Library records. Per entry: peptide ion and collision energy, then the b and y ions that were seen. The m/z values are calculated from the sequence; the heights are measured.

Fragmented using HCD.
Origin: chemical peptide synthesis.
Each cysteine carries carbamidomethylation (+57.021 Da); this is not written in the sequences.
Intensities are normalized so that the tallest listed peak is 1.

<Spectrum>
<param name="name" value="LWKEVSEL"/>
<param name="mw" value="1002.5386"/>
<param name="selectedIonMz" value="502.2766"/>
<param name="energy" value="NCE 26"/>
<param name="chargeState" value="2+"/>
<ms2>
<Peak mz="132.102" intensity="0.460" ann="y1"/>
<Peak mz="261.145" intensity="0.040" ann="y2"/>
<Peak mz="300.171" intensity="0.310" ann="b2"/>
<Peak mz="348.177" intensity="0.090" ann="y3"/>
<Peak mz="436.729" intensity="0.170" ann="b7 2+"/>
<Peak mz="445.735" intensity="0.050" ann="y7 2+"/>
<Peak mz="557.308" intensity="0.090" ann="b4"/>
<Peak mz="576.288" intensity="0.040" ann="y5"/>
<Peak mz="656.377" intensity="0.190" ann="b5"/>
<Peak mz="704.383" intensity="1.000" ann="y6"/>
<Peak mz="743.409" intensity="0.140" ann="b6"/>
<Peak mz="872.451" intensity="0.410" ann="b7"/>
<Peak mz="890.462" intensity="0.620" ann="y7"/>
</ms2>
</Spectrum>

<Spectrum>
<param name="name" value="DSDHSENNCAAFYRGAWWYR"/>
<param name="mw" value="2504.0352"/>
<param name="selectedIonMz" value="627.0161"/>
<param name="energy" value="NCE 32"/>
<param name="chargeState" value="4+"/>
<ms2>
<Peak mz="175.119" intensity="0.070" ann="y1"/>
<Peak mz="203.066" intensity="0.020" ann="b2"/>
<Peak mz="338.182" intensity="0.010" ann="y2"/>
<Peak mz="393.138" intensity="0.010" ann="b7 2+"/>
<Peak mz="450.160" intensity="0.140" ann="b8 2+"/>
<Peak mz="455.152" intensity="0.040" ann="b4"/>
<Peak mz="497.754" intensity="0.010" ann="y7 2+"/>
<Peak mz="524.262" intensity="0.050" ann="y3"/>
<Peak mz="530.175" intensity="0.050" ann="b9 2+"/>
<Peak mz="542.184" intensity="0.030" ann="b5"/>
<Peak mz="579.286" intensity="0.130" ann="y8 2+"/>
<Peak mz="652.820" intensity="0.480" ann="y9 2+"/>
<Peak mz="671.227" intensity="0.060" ann="b6"/>
<Peak mz="688.338" intensity="1.000" ann="y10 2+"/>
<Peak mz="710.341" intensity="0.030" ann="y4"/>
<Peak mz="723.857" intensity="0.730" ann="y11 2+"/>
<Peak mz="785.270" intensity="0.130" ann="b7"/>
<Peak mz="803.872" intensity="0.170" ann="y12 2+"/>
<Peak mz="838.399" intensity="0.040" ann="y6"/>
<Peak mz="860.894" intensity="0.030" ann="y13 2+"/>
<Peak mz="899.313" intensity="0.090" ann="b8"/>
</ms2>
</Spectrum>

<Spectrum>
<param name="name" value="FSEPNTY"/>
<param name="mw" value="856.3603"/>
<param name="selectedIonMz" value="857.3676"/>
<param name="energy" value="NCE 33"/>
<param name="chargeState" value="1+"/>
<ms2>
<Peak mz="182.081" intensity="0.090" ann="y1"/>
<Peak mz="235.108" intensity="0.080" ann="b2"/>
<Peak mz="283.129" intensity="0.190" ann="y2"/>
<Peak mz="364.150" intensity="0.050" ann="b3"/>
<Peak mz="397.172" intensity="0.200" ann="y3"/>
<Peak mz="494.225" intensity="1.000" ann="y4"/>
<Peak mz="623.267" intensity="0.030" ann="y5"/>
<Peak mz="676.294" intensity="0.030" ann="b6"/>
</ms2>
</Spectrum>

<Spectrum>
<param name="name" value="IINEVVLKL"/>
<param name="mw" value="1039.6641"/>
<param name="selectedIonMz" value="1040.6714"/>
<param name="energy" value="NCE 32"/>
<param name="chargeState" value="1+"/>
<ms2>
<Peak mz="227.175" intensity="0.120" ann="b2"/>
<Peak mz="260.197" intensity="0.290" ann="y2"/>
<Peak mz="341.218" intensity="0.300" ann="b3"/>
<Peak mz="373.281" intensity="0.130" ann="y3"/>
<Peak mz="470.261" intensity="0.910" ann="b4"/>
<Peak mz="472.349" intensity="0.220" ann="y4"/>
<Peak mz="569.329" intensity="1.000" ann="b5"/>
<Peak mz="571.418" intensity="0.110" ann="y5"/>
<Peak mz="668.398" intensity="0.640" ann="b6"/>
<Peak mz="781.482" intensity="0.110" ann="b7"/>
<Peak mz="814.503" intensity="0.090" ann="y7"/>
</ms2>
</Spectrum>

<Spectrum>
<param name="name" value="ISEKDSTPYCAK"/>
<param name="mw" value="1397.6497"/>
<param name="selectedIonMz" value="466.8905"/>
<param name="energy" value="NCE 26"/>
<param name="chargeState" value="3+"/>
<ms2>
<Peak mz="147.113" intensity="0.030" ann="y1"/>
<Peak mz="201.123" intensity="0.100" ann="b2"/>
<Peak mz="218.150" intensity="0.040" ann="y2"/>
<Peak mz="319.652" intensity="0.540" ann="y5 2+"/>
<Peak mz="370.176" intensity="0.010" ann="y6 2+"/>
<Peak mz="378.181" intensity="0.150" ann="y3"/>
<Peak mz="381.187" intensity="0.030" ann="b7 2+"/>
<Peak mz="535.253" intensity="0.150" ann="y9 2+"/>
<Peak mz="541.244" intensity="0.210" ann="y4"/>
<Peak mz="573.288" intensity="0.030" ann="b5"/>
<Peak mz="591.261" intensity="0.040" ann="b10 2+"/>
<Peak mz="599.774" intensity="0.060" ann="y10 2+"/>
<Peak mz="638.297" intensity="1.000" ann="y5"/>
<Peak mz="643.290" intensity="0.720" ann="y11 2+"/>
<Peak mz="660.320" intensity="0.080" ann="b6"/>
<Peak mz="739.344" intensity="0.040" ann="y6"/>
<Peak mz="761.368" intensity="0.090" ann="b7"/>
<Peak mz="826.376" intensity="0.070" ann="y7"/>
<Peak mz="941.403" intensity="0.120" ann="y8"/>
<Peak mz="1069.498" intensity="0.020" ann="y9"/>
</ms2>
</Spectrum>

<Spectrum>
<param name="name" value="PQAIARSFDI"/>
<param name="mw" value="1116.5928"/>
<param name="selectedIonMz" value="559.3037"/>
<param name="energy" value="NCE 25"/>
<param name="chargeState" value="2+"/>
<ms2>
<Peak mz="226.119" intensity="1.000" ann="b2"/>
<Peak mz="247.129" intensity="0.118" ann="y2"/>
<Peak mz="297.156" intensity="0.412" ann="b3"/>
<Peak mz="410.240" intensity="0.118" ann="b4"/>
<Peak mz="436.243" intensity="0.118" ann="b8 2+"/>
<Peak mz="493.756" intensity="0.588" ann="b9 2+"/>
<Peak mz="510.777" intensity="0.118" ann="y9 2+"/>
<Peak mz="708.367" intensity="0.177" ann="y6"/>
<Peak mz="821.452" intensity="0.177" ann="y7"/>
<Peak mz="892.489" intensity="0.765" ann="y8"/>
<Peak mz="1020.547" intensity="0.177" ann="y9"/>
</ms2>
</Spectrum>

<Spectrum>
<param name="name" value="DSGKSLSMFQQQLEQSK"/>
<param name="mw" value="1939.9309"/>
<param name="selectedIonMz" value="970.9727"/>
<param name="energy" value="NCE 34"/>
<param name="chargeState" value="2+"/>
<ms2>
<Peak mz="147.113" intensity="0.390" ann="y1"/>
<Peak mz="234.145" intensity="0.830" ann="y2"/>
<Peak mz="362.203" intensity="0.460" ann="y3"/>
<Peak mz="388.183" intensity="0.210" ann="b4"/>
<Peak mz="475.215" intensity="0.730" ann="b5"/>
<Peak mz="491.246" intensity="0.910" ann="y4"/>
<Peak mz="588.299" intensity="0.300" ann="b6"/>
<Peak mz="604.330" intensity="0.920" ann="y5"/>
<Peak mz="732.389" intensity="0.320" ann="y6"/>
<Peak mz="806.371" intensity="0.330" ann="b8"/>
<Peak mz="860.447" intensity="0.300" ann="y7"/>
<Peak mz="988.506" intensity="0.260" ann="y8"/>
<Peak mz="1135.574" intensity="0.710" ann="y9"/>
<Peak mz="1266.615" intensity="0.250" ann="y10"/>
<Peak mz="1353.647" intensity="1.000" ann="y11"/>
<Peak mz="1466.731" intensity="0.230" ann="y12"/>
<Peak mz="1553.763" intensity="0.420" ann="y13"/>
</ms2>
</Spectrum>